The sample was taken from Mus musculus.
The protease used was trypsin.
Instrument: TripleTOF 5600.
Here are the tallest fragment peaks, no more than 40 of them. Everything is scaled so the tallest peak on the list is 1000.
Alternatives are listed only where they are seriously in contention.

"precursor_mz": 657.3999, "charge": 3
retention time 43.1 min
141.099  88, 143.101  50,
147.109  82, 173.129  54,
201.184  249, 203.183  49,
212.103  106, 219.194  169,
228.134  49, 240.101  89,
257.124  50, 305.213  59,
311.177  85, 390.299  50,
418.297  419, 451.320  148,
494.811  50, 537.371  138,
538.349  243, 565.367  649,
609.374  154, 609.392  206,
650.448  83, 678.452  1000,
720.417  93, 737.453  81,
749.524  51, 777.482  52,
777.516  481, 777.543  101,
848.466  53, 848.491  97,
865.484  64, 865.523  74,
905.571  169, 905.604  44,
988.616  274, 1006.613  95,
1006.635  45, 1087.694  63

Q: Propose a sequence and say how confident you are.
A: [iTRAQ8plex]-LFLVQTVQQASK[iTRAQ8plex] (almost certain, 99%)

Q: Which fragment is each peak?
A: b3 (678.452), b2 (565.367), b4 (777.516), b1 (418.297), b6-H2O (988.616), y2 (538.349), y3 (609.392), b5 (905.571), y1 (451.320), a2 (537.371), b6 (1006.613), y4-NH3 (720.417), a3 (650.448), y4 (737.453), b7-H2O (1087.694), cleaved tag (305.213), y5-NH3 (848.466), a4 (749.524), a1 (390.299), QQ internal (257.124), VQ internal (228.134)

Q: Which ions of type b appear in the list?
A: b1, b2, b3, b4, b5 and b6.

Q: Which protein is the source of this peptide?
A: Latexin (Lxn, P70202), residues 31 to 42.

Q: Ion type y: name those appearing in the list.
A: y1, y2, y3 and y4.

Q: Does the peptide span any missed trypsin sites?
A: Zero missed sites.